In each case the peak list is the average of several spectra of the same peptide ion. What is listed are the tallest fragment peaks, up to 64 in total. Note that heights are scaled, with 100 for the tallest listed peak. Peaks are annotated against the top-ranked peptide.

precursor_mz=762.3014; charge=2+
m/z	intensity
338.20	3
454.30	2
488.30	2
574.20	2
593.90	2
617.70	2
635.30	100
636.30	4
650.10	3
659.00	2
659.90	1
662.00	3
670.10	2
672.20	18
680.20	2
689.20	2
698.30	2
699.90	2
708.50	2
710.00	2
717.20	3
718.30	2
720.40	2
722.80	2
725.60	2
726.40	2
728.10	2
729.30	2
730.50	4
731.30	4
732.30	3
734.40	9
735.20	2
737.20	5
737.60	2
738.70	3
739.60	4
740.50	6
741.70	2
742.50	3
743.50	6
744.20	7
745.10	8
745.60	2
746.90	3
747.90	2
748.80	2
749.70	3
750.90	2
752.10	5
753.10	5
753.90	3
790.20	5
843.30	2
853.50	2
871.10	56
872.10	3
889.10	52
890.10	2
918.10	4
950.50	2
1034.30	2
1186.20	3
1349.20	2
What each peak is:
  338.20 y2
  635.30 y5
  636.30 y5+i
  672.20 b6-NH3
  689.20 b6
  734.40 y6
  790.20 b7
  889.10 b8
  890.10 b8+i
  950.50 y8
Sequence: C[Pyro-carbamidomethyl]GEDEDTVPAEYR, high, 99%
Backbone bonds with an ion: 5 of 12 | Protein match: Calpastatin (Cast, P27321) | Protein positions: 365-377 | Organism: Rattus norvegicus

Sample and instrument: The biological source of the sample is Rattus norvegicus. Precursors were fragmented using CID. Fragment tolerance: 0.5 m/z.